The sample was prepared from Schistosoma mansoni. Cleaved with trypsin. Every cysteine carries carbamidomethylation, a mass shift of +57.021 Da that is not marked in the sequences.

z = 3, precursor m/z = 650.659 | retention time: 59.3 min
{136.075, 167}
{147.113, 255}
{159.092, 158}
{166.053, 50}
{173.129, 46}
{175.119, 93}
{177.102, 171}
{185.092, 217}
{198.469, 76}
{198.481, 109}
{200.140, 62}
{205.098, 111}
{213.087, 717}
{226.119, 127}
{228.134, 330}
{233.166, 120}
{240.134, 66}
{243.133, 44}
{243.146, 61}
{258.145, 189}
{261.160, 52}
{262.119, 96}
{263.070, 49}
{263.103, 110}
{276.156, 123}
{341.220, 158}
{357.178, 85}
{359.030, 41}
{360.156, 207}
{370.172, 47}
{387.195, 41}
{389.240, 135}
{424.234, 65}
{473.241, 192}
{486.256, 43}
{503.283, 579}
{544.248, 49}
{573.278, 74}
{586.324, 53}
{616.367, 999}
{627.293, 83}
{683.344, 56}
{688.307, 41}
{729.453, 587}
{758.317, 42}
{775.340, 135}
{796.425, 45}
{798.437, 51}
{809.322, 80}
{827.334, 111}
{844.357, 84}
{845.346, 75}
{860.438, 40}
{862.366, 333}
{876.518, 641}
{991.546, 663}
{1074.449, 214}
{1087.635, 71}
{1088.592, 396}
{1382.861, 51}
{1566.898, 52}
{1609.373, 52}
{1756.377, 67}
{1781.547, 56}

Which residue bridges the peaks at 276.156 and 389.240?
With a residue mass of 113.084, leucine or isoleucine (L/I) matches the gap of 113.084.

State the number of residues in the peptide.
Number of residues: 17.

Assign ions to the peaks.
y1 at 147.113; y2 at 276.156; y3 at 389.240; y4 at 503.283; y5 at 616.367; y6 at 729.453; y7 at 876.518; y8 at 991.546; y9 at 1088.592; b4 at 387.195; b5 at 573.278; b6 at 688.307; b7 at 775.340; b8 at 862.366; b10 at 1074.449; y2-H2O at 258.145; y4-NH3 at 486.256; b4-NH3 at 370.172; b7-NH3 at 758.317; b8-H2O at 844.357; b8-NH3 at 845.346; int SP at 185.092; int IN-CO at 200.140; int PD at 213.087; int IN at 228.134; int FL-CO at 233.166; int LE at 243.133; int NK at 243.146; int FL at 261.160; int DF at 263.103; int LIN at 341.220; int NLE at 357.178; int PDF at 360.156; int PDFL at 473.241; int NKWD at 544.248; int PDFLI at 586.324; imm(W) at 159.092

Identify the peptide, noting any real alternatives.
GSNKWDSSPDFLINLEK (secure, 99%)